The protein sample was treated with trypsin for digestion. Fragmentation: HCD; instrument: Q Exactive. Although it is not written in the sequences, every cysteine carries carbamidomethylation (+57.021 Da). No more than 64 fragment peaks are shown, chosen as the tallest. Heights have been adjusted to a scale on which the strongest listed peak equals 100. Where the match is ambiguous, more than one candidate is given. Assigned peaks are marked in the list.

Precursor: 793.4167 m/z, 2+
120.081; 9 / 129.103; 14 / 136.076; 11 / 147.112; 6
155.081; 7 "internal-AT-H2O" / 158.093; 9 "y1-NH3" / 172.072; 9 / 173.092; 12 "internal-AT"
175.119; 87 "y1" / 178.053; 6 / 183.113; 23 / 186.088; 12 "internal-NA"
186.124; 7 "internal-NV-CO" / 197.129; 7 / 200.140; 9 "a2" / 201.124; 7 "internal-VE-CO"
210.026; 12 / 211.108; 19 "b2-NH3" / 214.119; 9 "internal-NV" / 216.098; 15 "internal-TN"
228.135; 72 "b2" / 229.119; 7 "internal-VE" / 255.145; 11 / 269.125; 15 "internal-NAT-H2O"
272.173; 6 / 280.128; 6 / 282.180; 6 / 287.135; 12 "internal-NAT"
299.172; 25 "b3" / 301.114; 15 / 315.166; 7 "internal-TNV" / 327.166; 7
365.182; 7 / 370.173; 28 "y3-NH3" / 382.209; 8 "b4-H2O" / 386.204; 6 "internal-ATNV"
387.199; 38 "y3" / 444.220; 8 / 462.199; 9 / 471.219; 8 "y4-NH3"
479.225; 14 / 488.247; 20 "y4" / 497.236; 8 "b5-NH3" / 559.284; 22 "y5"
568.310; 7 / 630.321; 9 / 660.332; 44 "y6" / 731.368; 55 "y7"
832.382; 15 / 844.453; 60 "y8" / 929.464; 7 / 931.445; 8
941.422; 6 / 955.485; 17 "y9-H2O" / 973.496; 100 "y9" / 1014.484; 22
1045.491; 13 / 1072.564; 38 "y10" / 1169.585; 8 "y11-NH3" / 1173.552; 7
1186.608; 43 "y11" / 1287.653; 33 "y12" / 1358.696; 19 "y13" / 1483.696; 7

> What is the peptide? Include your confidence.
1. LNATNVELATATPDR (0.99)

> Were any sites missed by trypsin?
The peptide contains none.

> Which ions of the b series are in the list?
b2 and b3.

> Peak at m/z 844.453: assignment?
m/z 844.453 is identified as y8, representing the last 8 residues (LATATPDR), charge 1+.